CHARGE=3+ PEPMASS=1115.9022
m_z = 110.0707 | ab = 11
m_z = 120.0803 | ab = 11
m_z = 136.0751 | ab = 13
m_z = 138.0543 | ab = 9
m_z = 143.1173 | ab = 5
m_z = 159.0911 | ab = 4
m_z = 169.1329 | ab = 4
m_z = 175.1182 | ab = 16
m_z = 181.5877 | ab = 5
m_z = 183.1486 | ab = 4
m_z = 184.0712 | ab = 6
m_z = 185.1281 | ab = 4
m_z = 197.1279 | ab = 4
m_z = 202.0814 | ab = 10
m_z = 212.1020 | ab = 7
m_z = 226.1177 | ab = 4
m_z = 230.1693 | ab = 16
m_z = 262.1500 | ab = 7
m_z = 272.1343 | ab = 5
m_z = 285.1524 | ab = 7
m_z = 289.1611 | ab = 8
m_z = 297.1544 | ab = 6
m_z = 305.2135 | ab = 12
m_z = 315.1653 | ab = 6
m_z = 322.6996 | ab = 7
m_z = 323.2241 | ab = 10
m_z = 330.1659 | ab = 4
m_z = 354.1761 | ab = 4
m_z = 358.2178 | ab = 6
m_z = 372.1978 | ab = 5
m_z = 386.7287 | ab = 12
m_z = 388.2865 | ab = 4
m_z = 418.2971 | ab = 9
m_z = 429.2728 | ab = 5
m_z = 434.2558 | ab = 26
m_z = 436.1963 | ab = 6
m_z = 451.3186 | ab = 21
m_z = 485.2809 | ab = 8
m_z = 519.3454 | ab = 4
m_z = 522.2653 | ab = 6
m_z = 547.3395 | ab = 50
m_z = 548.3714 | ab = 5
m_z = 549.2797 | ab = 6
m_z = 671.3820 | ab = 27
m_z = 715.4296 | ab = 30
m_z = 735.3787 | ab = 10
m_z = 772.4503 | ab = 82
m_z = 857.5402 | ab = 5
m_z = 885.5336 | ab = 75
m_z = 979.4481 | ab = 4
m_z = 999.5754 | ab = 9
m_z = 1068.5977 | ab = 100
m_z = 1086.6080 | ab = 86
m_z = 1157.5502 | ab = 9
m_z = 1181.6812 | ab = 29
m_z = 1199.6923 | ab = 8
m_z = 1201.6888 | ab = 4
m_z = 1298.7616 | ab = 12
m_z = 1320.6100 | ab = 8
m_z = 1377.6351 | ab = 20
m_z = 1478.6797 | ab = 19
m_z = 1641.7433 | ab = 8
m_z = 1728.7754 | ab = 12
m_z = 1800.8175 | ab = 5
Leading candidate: (+304.21)-ELPAGINSIVAIASYTGYNQEDSVIM(+15.99)NR
Assignment confidence: 0.99
Modifications: a TMTpro tag on the N-terminus and oxidation on M26
Elemental formula: C139[13C]7H234N36[15N]2O49S
Monoisotopic mass: 3344.6883 Da
Error: -1.1 ppm
Matched intensity: 80%
Cleavages seen: 15 of 27
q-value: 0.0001
Organism: Mus musculus
Observed mass: 3344.685 Da
Interpreted peaks:
1068.5977,b8-H2O
1086.6080,b8
772.4503,b5
885.5336,b6
547.3395,b2
715.4296,b4
1181.6812,b9-H2O
671.3820,y6-CH4SO
434.2558,b1
1377.6351,y12-CH4SO
1478.6797,y13-CH4SO
175.1182,y1
136.0751,imm(Y)
305.2135,whole tag
1298.7616,b10
1728.7754,y15-CH4SO
735.3787,y6
202.0814,NS internal
1157.5502,y10-CH4SO
999.5754,b7
1199.6923,b9
1641.7433,y14-CH4SO
485.2809,y4-CH4SO
1320.6100,y11-CH4SO
289.1611,y2
285.1524,GIN internal
549.2797,y4
184.0712,NS-H2O internal
297.1544,INS-H2O internal
315.1653,INS internal
436.1963,y3
372.1978,y3-CH4SO
857.5402,a6
272.1343,y2-NH3
519.3454,a2
226.1177,PAG internal
979.4481,y8
185.1281,AI internal

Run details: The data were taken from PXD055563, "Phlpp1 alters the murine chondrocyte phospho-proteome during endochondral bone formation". Biological source: Mus musculus. Sample conditions: material: chondrocytes; extract: total protein (unenriched); fraction: 11. Proteolysis: trypsin. Acquired on Orbitrap Fusion Lumos.